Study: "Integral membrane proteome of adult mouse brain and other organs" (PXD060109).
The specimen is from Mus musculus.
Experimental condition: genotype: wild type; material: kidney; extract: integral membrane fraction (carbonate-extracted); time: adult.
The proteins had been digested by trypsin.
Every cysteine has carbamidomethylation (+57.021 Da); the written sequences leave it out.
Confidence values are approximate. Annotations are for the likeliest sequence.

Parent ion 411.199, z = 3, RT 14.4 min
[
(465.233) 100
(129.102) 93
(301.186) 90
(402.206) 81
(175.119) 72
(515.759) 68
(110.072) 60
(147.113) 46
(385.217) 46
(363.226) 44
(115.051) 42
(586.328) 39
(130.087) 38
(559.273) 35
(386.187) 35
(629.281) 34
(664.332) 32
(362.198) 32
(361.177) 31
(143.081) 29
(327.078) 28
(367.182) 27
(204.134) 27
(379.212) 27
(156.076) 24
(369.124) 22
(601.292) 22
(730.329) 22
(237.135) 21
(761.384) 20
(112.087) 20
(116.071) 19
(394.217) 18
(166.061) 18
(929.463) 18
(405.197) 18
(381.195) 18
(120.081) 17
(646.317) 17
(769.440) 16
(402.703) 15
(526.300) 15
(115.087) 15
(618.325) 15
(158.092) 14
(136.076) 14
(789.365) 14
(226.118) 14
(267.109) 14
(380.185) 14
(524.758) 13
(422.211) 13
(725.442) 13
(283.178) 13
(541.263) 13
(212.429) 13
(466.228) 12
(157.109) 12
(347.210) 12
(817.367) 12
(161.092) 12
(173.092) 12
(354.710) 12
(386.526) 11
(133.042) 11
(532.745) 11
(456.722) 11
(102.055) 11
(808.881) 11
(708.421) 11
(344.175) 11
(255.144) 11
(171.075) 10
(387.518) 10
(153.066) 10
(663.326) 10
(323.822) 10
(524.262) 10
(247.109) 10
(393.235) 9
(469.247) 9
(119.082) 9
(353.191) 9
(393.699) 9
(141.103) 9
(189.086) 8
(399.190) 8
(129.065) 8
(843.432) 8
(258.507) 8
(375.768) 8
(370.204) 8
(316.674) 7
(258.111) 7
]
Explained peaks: 112.087 is imm. R-17, 115.051 is b2, 129.102 is y1-18, 130.087 is y1-17, 133.042 is imm. C(cam), 147.113 is y1, 204.134 is y2, 255.144 is y5-17^2+, 283.178 is y3-18, 301.186 is y3, 344.175 is y9^3+, 385.217 is y7^2+, 405.197 is precursor-18^3+, 456.722 is y8-17^2+, 465.233 is y8^2+, 469.247 is int(SRPQ), 515.759 is y9^2+, 526.300 is y5, 559.273 is y10^2+, 769.440 is y7, 929.463 is y8
Candidates, best first:
1. GGSTCSRPQPGK (prob. 0.99)
Molecular formula: C48H82N18O18S
Monoisotopic mass: 1230.5775 Da
Intensity explained: 36%
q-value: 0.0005
Precursor neutral mass: 1230.575 Da
Order not fixed by the main ion series: S6-R7, P8-Q9